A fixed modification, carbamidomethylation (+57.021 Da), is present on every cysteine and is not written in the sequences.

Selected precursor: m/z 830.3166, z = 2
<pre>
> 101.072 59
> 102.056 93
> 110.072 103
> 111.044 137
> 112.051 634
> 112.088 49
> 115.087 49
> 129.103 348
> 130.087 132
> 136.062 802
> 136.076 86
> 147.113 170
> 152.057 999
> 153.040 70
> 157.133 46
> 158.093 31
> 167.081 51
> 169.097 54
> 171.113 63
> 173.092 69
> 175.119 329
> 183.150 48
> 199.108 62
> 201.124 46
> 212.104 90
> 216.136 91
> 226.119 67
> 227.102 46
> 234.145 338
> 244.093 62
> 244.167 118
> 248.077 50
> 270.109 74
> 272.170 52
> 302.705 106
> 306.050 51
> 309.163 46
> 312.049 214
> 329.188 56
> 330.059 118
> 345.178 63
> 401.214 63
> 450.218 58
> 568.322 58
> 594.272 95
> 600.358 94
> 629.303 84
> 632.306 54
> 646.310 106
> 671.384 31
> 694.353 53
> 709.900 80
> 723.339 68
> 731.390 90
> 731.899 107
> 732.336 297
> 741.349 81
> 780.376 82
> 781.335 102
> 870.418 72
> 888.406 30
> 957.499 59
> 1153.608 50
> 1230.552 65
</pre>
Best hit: AES[Phospho]IRS[Phospho]FDGSSESK - probable
PTMs: phosphorylation on S3 and phosphorylation on S6
Calculated monoisotopic mass: 1658.6226 Da
Explained intensity: 21%
Residues whose order the peaks leave open: A1-D8, G9-S10, S11-E12
Assignments:
<pre>
> 101.072 59 [?]
> 102.056 93 [immonium E]
> 110.072 103 [?]
> 111.044 137 [?]
> 112.051 634 [?]
> 112.088 49 [immonium R-NH3]
> 115.087 49 [?]
> 129.103 348 [y(1)-H2O]
> 130.087 132 [y(1)-NH3]
> 136.062 802 [?]
> 136.076 86 [?]
> 147.113 170 [y(1)]
> 152.057 999 [?]
> 153.040 70 [?]
> 157.133 46 [?]
> 158.093 31 [?]
> 167.081 51 [?]
> 169.097 54 [?]
> 171.113 63 [?]
> 173.092 69 [a(2)]
> 175.119 329 [?]
> 183.150 48 [?]
> 199.108 62 [?]
> 201.124 46 [?]
> 212.104 90 [?]
> 216.136 91 [y(2)-H2O]
> 226.119 67 [?]
> 227.102 46 [?]
> 234.145 338 [y(2)]
> 244.093 62 [?]
> 244.167 118 [?]
> 248.077 50 [?]
> 270.109 74 [b(3)-H3PO4]
> 272.170 52 [?]
> 302.705 106 [?]
> 306.050 51 [?]
> 309.163 46 [?]
> 312.049 214 [?]
> 329.188 56 [?]
> 330.059 118 [?]
> 345.178 63 [y(3)-H2O]
> 401.214 63 [?]
> 450.218 58 [y(4)]
> 568.322 58 [?]
> 594.272 95 [y(6)]
> 600.358 94 [?]
> 629.303 84 [?]
> 632.306 54 [?]
> 646.310 106 [?]
> 671.384 31 [?]
> 694.353 53 [?]
> 709.900 80 [?]
> 723.339 68 [?]
> 731.390 90 [?]
> 731.899 107 [?]
> 732.336 297 [?]
> 741.349 81 [?]
> 780.376 82 [?]
> 781.335 102 [parent-H3PO4 2+]
> 870.418 72 [?]
> 888.406 30 [?]
> 957.499 59 [?]
> 1153.608 50 [?]
> 1230.552 65 [?]
</pre>

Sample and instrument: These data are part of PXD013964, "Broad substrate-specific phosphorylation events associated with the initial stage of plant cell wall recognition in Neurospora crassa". The sample originates from Neurospora crassa. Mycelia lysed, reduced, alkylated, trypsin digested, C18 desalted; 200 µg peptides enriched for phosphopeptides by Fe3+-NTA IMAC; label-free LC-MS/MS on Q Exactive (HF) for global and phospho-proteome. Experimental condition: strain: FGSC 2489; genotype: wild type; medium: Vogel's salts, pre-grown on 2% sucrose; treatment: D-xylose; dose: 2 mM; time: 2 minute; extract: IMAC phosphopeptide enrichment. Proteolysis: trypsin.